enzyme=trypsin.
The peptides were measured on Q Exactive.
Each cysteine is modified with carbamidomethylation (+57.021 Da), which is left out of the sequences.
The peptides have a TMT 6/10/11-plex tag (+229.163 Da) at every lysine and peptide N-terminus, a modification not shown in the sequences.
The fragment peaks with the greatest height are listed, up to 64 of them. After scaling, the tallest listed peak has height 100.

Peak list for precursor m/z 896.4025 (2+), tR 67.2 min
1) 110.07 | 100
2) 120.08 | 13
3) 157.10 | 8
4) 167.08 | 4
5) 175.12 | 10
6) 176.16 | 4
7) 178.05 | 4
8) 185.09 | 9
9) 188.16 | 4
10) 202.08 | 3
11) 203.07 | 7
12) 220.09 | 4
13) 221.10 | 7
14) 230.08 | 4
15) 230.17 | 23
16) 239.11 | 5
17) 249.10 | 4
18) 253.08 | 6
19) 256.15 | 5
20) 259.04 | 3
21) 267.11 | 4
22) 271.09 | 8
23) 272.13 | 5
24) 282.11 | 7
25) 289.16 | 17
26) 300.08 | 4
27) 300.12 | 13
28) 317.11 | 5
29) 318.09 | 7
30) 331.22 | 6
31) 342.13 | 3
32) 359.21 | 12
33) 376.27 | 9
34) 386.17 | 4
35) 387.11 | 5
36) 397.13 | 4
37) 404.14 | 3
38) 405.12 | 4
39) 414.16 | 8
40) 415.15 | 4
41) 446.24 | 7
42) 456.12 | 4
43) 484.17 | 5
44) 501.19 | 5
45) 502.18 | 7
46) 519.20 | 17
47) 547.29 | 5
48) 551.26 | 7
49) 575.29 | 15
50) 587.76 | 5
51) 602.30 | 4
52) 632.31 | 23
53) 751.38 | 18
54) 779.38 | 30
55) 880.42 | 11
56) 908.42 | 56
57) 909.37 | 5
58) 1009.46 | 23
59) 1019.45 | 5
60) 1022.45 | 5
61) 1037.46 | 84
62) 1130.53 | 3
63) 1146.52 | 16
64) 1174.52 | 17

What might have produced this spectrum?
* ESEGFEEHVPSDNS	probable, 90%

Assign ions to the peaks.
110.07: imm H
120.08: imm F
157.10: PS-CO internal
167.08: PS-H2O internal
185.09: PS internal
202.08: y2-H2O
203.07: y2-NH3
220.09: y2
230.08: DN internal
230.17: cleaved tag
239.11: EH-CO internal
249.10: EH-H2O internal
267.11: EH internal
282.11: PSD-H2O internal
300.12: PSD internal
317.11: y3-H2O
318.09: y3-NH3
331.22: a1
359.21: b1
404.14: y4-H2O
405.12: y4-NH3
414.16: PSDN internal
446.24: b2
501.19: y5-H2O
502.18: y5-NH3
519.20: y5
547.29: a3
575.29: b3
587.76: b8^2
632.31: b4
751.38: a5
779.38: b5
880.42: a6
908.42: b6
1009.46: a7
1019.45: b7-H2O
1037.46: b7
1146.52: a8
1174.52: b8

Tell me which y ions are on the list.
y2 and y5.

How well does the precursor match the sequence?
Theoretical m/z 896.3972; mass error +5.9 ppm.

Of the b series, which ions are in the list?
b1, b2, b3, b4, b5, b6, b7 and b8.